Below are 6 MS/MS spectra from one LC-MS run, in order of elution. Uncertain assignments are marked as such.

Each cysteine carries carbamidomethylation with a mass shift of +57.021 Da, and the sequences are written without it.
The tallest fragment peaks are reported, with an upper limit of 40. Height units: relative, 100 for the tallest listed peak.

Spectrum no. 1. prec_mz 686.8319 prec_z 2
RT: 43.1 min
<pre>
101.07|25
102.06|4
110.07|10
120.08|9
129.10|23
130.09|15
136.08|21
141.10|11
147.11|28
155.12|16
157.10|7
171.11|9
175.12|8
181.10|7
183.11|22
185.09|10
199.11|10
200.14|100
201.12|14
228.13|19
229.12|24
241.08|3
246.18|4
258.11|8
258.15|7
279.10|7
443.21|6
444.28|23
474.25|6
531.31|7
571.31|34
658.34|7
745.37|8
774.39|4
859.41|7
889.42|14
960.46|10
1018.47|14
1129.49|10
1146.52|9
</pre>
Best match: LDSPTNSSPPTEK (0.99)
Elemental formula: C57H93N15O24; Theoretical neutral mass: 1371.6518 Da; Precursor error: -1.9 ppm; From protein: Non-lysosomal glucosylceramidase (gba2, E7F5W0); Position in protein: 316-328; Organism: Danio rerio
Fragment matches: 102.06 E immonium | 129.10 y1-H2O+ | 130.09 y1-NH3+ | 147.11 y1+ | 201.12 a2+ | 229.12 b2+ | 258.15 y2-H2O+ | 474.25 y4+ | 571.31 y5+ | 658.34 y6+ | 745.37 y7+ | 859.41 y8+ | 960.46 y9+

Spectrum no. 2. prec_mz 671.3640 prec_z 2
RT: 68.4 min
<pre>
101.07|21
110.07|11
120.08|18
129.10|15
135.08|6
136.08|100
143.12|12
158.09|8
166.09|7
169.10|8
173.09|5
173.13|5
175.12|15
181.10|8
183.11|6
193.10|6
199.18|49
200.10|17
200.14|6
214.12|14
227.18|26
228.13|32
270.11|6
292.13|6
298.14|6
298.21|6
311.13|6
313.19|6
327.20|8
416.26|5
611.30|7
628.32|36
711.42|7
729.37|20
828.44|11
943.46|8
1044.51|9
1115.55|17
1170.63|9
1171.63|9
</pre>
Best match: LIATDVTPPVCR (0.99)
Elemental formula: C58H100N16O18S; Theoretical neutral mass: 1340.7122 Da; Precursor error: +0.9 ppm; From protein: Si:ch211-113d11.5 (si:ch211-113d11.5, A0A140LH96); Position in protein: 48-59; Organism: Danio rerio
Fragment matches: 158.09 y1-NH3+ | 175.12 y1+ | 199.18 a2+ | 227.18 b2+ | 298.21 b3+ | 611.30 y5-NH3+ | 628.32 y5+ | 729.37 y6+ | 828.44 y7+ | 943.46 y8+ | 1044.51 y9+ | 1115.55 y10+

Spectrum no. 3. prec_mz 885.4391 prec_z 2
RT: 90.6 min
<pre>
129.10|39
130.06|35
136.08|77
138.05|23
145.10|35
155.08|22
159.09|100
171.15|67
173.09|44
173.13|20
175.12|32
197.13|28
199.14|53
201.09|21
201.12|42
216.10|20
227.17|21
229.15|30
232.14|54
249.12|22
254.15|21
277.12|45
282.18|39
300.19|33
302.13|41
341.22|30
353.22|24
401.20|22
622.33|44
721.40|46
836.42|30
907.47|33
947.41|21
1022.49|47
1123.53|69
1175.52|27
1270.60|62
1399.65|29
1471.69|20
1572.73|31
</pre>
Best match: VVTAEFTDADVSGFVGR (0.99)
Elemental formula: C78H120N20O27; Theoretical neutral mass: 1768.8632 Da; Precursor error: +0.3 ppm; From protein: Migration and invasion enhancer 1 (selenow2a, Q802F5); Position in protein: 25-41; Organism: Danio rerio
Fragment matches: 145.10 internal TA-CO | 155.08 internal TA-H2O | 171.15 a2+ | 173.09 internal TA | 173.13 internal VT-CO | 175.12 y1+ | 199.14 b2+ | 201.09 internal AE | 201.12 internal VT | 232.14 y2+ | 249.12 internal FT | 277.12 internal EF | 282.18 b3-H2O+ | 300.19 b3+ | 302.13 internal TAE | 353.22 b4-H2O+ | 401.20 internal VTAE | 622.33 y6+ | 721.40 y7+ | 836.42 y8+ | 907.47 y9+ | 1022.49 y10+ | 1123.53 y11+ | 1270.60 y12+ | 1399.65 y13+

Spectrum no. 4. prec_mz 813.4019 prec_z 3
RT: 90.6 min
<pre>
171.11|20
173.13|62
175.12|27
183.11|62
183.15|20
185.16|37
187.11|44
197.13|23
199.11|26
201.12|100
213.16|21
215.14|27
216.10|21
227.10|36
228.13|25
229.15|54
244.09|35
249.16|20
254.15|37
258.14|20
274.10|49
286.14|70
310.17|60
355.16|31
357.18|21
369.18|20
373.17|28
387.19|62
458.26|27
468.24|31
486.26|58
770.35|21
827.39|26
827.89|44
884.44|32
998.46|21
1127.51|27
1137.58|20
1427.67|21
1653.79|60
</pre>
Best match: LSADVADLPETAKEEVTETEYK (0.90)
Elemental formula: C105H168N24O42; Theoretical neutral mass: 2437.1748 Da; Precursor error: +3.7 ppm; From protein: Obscurin isoform X1 (obscnb, A0AC58ISB4); Position in protein: 5666-5687; Organism: Danio rerio
Fragment matches: 171.11 internal VA | 173.13 a2+ | 183.11 b2-H2O+ | 199.11 internal PE-CO | 201.12 b2+ | 227.10 internal PE | 254.15 b3-H2O+ | 258.14 internal KE | 274.10 internal SAD | 286.14 internal ADV | 310.17 y2+ | 357.18 internal ADVA | 369.18 b4-H2O+ | 373.17 internal SADV | 387.19 b4+ | 458.26 a5+ | 468.24 b5-H2O+ | 486.26 b5+ | 770.35 y6+ | 827.39 y14++ | 827.89 y14++ isotope | 998.46 y8+ | 1127.51 y9+ | 1427.67 y12+ | 1653.79 y14+

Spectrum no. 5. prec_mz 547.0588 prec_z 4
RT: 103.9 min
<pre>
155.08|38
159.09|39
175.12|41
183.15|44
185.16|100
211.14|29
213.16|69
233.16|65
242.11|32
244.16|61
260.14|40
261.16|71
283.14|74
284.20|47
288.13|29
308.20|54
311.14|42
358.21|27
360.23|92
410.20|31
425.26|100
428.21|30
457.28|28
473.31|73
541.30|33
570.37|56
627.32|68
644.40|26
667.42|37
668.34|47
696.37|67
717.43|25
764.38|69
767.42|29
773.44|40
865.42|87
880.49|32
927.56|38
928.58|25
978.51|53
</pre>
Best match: FLVLPPLPGSSVITHSDHLR (0.99)
Elemental formula: C101H161N27O27; Theoretical neutral mass: 2184.2055 Da; Precursor error: +0.3 ppm; From protein: Versican core protein (vcanb, Q75ZI3); Position in protein: 51-70; Organism: Danio rerio
Fragment matches: 155.08 internal PG | 175.12 y1+ | 183.15 internal LP-CO | 185.16 internal LV-CO | 211.14 internal LP | 213.16 internal LV | 233.16 a2+ | 242.11 internal PGS | 261.16 b2+ | 308.20 internal LPP | 360.23 b3+ | 425.26 y3+ | 428.21 internal PGSSV | 473.31 b4+ | 541.30 internal PGSSVI | 570.37 b5+ | 627.32 y5+ | 667.42 b6+ | 764.38 y6+ | 865.42 y7+ | 978.51 y8+

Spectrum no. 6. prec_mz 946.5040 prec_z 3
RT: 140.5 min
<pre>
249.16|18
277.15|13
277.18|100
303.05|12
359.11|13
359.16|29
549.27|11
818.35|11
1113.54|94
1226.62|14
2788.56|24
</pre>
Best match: LYTNGPLADILQQALLPVVDHATCSK (0.60) or none of these (0.40)
Fragment matches: 249.16 a2+ | 277.15 b2+ | 549.27 b5+ | 818.35 y7+ | 1113.54 y10+ | 1226.62 y11+

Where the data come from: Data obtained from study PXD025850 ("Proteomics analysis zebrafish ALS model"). The sample is from Danio rerio. Cleavage enzyme: trypsin. The peptides were measured on Q Exactive.